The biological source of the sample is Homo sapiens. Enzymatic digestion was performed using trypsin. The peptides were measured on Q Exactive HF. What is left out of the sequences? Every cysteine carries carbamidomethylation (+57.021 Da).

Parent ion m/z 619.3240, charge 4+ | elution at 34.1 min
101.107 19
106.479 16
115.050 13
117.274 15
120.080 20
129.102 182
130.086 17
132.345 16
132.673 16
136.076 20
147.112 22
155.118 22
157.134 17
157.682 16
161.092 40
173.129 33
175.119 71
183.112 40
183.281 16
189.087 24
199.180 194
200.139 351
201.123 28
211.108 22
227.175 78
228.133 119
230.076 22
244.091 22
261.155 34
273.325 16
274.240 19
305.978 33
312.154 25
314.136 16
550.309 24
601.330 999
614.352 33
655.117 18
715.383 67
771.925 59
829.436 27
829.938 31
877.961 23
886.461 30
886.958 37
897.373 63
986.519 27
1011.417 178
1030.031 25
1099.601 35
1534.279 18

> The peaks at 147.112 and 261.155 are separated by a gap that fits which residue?
Difference 114.043, in line with asparagine (N) (residue mass 114.043).

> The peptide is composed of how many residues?
22 amino acid residues.

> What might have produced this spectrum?
NLTSSSLNDISDKPEKDQLKNK
Estimated probability: 0.99

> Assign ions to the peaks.
101.107 (imm K) | 129.102 (y1-H2O+) | 130.086 (y1-NH3+) | 147.112 (y1+) | 200.139 (a2+) | 211.108 (b2-NH3+) | 228.133 (b2+) | 261.155 (y2+) | 312.154 (b3-NH3+) | 550.309 (y9++) | 614.352 (y10++) | 715.383 (y12++) | 771.925 (y13++) | 829.436 (y14++) | 829.938 (y14++ M+1) | 886.461 (y15++) | 886.958 (y15++ M+1) | 986.519 (y17++) | 1030.031 (y18++) | 1099.601 (y9+)

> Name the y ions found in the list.
y1, y2, y9, y10, y12, y13, y14, y15, y17 and y18.

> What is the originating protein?
Electrogenic sodium bicarbonate cotransporter 1 (SLC4A4, Q9Y6R1), residues 252 to 273.

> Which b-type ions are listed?
b2.

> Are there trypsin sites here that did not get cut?
It contains 2, located after K16 and K20.